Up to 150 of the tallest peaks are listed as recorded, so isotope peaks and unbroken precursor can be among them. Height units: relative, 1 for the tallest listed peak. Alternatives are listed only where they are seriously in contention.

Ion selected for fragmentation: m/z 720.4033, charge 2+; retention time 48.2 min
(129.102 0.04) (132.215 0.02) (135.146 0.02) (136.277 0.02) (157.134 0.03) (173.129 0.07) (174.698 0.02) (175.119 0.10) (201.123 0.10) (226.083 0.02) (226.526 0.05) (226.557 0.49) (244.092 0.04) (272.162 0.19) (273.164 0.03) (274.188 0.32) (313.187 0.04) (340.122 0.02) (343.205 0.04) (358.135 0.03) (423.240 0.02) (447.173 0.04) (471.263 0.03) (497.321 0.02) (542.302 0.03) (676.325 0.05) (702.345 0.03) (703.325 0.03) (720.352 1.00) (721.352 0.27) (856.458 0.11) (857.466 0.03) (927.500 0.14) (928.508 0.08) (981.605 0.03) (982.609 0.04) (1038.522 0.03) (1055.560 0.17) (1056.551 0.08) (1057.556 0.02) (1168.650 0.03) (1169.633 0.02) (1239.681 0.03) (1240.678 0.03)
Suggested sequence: SIAIQASNLAQAPR
Posterior probability: 0.99
Elemental formula: C61H106N20O20
Theoretical neutral mass: 1438.7892 Da
Precursor error: +2.0 ppm
Cleavages seen: 10 of 13
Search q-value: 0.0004
Source protein: PITH domain-containing protein (FOMPIDRAFT_100997, S8FUB5)
Residues: 66-79
Measured neutral mass: 1438.792 Da
Order not fixed by the main ion series: S1-I2, S7-L9
Assigned peaks: a2 at 173.129, y1 at 175.119, b2 at 201.123, b3 at 272.162, b3 13C at 273.164, internal AIQ at 313.187, y3 at 343.205, y4 at 471.263, y5 at 542.302, y8 at 856.458, y8 13C at 857.466, y9 at 927.500, y9 13C at 928.508, y10-NH3 at 1038.522, y10 at 1055.560, b12 at 1168.650, y12 at 1239.681, y12 13C at 1240.678

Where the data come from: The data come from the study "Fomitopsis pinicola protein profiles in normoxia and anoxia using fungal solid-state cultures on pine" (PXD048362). The sample is from Fomitopsis pinicola. The proteins were cleaved with trypsin. The instrument used was Orbitrap Exploris 480.